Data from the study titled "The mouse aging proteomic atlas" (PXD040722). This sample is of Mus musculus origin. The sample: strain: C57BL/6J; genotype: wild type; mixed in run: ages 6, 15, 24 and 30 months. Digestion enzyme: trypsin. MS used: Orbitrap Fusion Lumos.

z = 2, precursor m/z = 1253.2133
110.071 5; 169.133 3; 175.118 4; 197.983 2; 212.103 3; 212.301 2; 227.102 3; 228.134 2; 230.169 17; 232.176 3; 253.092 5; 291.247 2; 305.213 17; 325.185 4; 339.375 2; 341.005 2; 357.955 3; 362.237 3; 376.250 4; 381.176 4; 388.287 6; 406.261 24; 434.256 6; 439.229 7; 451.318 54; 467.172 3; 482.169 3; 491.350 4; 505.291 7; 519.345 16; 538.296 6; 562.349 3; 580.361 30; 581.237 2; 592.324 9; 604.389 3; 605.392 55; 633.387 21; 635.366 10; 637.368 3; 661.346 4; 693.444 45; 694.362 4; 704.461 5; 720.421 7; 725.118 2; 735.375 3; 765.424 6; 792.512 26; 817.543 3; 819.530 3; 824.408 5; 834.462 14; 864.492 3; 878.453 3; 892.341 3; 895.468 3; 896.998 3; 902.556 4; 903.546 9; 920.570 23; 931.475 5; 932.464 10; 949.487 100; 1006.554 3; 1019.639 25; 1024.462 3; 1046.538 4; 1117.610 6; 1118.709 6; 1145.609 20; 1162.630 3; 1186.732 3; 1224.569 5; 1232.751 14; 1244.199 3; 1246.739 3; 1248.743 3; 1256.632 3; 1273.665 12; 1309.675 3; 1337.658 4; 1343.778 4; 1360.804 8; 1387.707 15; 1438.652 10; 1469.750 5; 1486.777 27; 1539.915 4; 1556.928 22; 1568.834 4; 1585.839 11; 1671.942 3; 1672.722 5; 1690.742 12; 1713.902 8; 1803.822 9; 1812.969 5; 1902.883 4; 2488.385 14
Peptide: [+304.2071]-TLNSNDPVQNVVQVLEK[+304.2071] [0.99]
Error: +1.0 ppm | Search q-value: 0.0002 | Measured neutral mass: 2504.412 Da
Peak assignments:
- 451.318: y(1)
- 580.361: y(2)
- 693.444: y(3)
- 792.512: y(4)
- 920.570: y(5)
- 1019.639: y(6)
- 1118.709: y(7)
- 1232.751: y(8)
- 1360.804: y(9)
- 1556.928: y(11)
- 1671.942: y(12)
- 406.261: b(1)
- 519.345: b(2)
- 633.387: b(3)
- 720.421: b(4)
- 834.462: b(5)
- 949.487: b(6)
- 1046.538: b(7)
- 1145.609: b(8)
- 1273.665: b(9)
- 1387.707: b(10)
- 1486.777: b(11)
- 1585.839: b(12)
- 1713.902: b(13)
- 1812.969: b(14)
- 562.349: y(2)-H2O
- 902.556: y(5)-H2O
- 903.546: y(5)-NH3
- 1343.778: y(9)-NH3
- 931.475: b(6)-H2O
- 932.464: b(6)-NH3
- 1256.632: b(9)-NH3
- 1469.750: b(11)-NH3
- 491.350: a(2)
- 605.392: a(3)
- 1117.610: a(8)
- 1244.199: p-H2O(2+)
- 228.134: int. LN
- 325.185: int. PVQ
- 439.229: int. PVQN
- 538.296: int. PVQNV
- 637.368: int. PVQNVV
- 305.213: whole tag